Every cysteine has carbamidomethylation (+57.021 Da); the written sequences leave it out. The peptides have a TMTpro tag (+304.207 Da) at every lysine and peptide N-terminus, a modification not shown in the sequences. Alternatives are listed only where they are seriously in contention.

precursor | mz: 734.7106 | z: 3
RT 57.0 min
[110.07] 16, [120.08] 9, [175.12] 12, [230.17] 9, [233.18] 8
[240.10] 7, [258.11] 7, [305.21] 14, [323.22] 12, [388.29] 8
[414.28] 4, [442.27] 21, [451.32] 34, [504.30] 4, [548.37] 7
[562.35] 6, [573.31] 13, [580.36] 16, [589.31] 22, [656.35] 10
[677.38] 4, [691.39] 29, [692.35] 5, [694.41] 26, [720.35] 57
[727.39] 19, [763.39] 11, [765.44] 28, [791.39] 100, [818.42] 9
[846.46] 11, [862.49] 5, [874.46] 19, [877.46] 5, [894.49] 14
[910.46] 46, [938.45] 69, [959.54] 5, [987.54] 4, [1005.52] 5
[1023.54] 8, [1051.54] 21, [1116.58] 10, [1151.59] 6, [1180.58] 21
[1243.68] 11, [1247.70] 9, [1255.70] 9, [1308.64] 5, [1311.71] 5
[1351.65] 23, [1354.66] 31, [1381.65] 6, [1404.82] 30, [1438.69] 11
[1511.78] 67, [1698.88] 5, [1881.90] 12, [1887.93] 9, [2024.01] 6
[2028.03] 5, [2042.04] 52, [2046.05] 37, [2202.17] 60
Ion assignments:
110.07: imm. H
120.08: imm. F
240.10: EQ-18 internal
258.11: EQ internal
305.21: cleaved tag
414.28: a_1
442.27: b_1
451.32: y_1
562.35: y_2-18
580.36: y_2
589.31: b_2
656.35: b_3-64
677.38: y_3-17
692.35: a_3
694.41: y_3
720.35: b_3
727.39: b_4-64
763.39: a_4
765.44: y_4
791.39: b_4
874.46: b_5-64
877.46: y_5-17
894.49: y_5
910.46: a_5
938.45: b_5
987.54: b_6-64
1005.52: y_6-17
1023.54: a_6
1051.54: b_6
1116.58: b_7-64
1151.59: y_7
1180.58: b_7
1308.64: b_8
Leading candidate: HM[Oxidation]MAFIEQEANEK 55% / HMM[Oxidation]AFIEQEANEK 45%
Localization is not certain.

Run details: Organism of origin: Rattus norvegicus. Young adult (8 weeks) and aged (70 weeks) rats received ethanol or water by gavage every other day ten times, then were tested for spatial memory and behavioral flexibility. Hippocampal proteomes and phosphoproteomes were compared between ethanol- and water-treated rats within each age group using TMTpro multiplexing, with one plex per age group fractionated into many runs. Sample conditions: material: hippocampus; time: aged (70 weeks old at start); tmt mix: ethanol gavage and water gavage rats; fraction: 3. Cleavage enzyme: trypsin. The spectra were recorded on Q Exactive HF.